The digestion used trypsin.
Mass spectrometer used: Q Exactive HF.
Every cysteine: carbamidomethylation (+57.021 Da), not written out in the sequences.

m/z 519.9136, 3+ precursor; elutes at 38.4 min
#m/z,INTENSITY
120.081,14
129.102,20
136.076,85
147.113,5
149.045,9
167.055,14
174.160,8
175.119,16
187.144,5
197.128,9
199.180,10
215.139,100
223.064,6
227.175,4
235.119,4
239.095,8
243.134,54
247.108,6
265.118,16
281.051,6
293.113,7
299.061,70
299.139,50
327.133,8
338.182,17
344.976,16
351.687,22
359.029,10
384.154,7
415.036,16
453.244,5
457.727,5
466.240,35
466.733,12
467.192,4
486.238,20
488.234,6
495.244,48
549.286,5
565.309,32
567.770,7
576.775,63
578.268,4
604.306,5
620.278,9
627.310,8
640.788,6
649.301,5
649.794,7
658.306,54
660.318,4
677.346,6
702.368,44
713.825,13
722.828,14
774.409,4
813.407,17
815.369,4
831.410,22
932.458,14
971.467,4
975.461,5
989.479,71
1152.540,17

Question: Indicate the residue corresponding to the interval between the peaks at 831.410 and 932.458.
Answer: The gap amounts to 101.048; the matching residue is threonine (T) at residue mass 101.048.

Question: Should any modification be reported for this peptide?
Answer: No, none.

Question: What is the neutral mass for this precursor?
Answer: 1556.719 Da [(m/z − 1.00728) × 3].

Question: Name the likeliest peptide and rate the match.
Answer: LEYYGTDHIQYR (0.99)

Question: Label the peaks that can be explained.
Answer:
| m/z | ion |
|---|---|
| 136.08 | Imm-Y |
| 175.12 | y(1) |
| 215.14 | a(2) |
| 243.13 | b(2) |
| 265.12 | internal EY-CO |
| 293.11 | internal EY |
| 299.14 | internal YY-CO |
| 327.13 | internal YY |
| 338.18 | y(2) |
| 384.15 | internal YYG |
| 457.73 | y(7)-H2O++ |
| 466.24 | y(3) |
| 466.73 | y(7)++ |
| 486.24 | y(8)-H2O++ |
| 495.24 | y(8)++ |
| 567.77 | y(9)-H2O++ |
| 576.78 | y(9)++ |
| 649.30 | y(10)-H2O++ |
| 649.79 | y(10)-NH3++ |
| 658.31 | y(10)++ |
| 713.83 | y(11)-H2O++ |
| 722.83 | y(11)++ |
| 813.41 | y(6)-H2O |
| 831.41 | y(6) |
| 932.46 | y(7) |
| 971.47 | y(8)-H2O |
| 989.48 | y(8) |
| 1152.54 | y(9) |

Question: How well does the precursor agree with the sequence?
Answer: Error -4.5 ppm vs. calculated m/z 519.9159.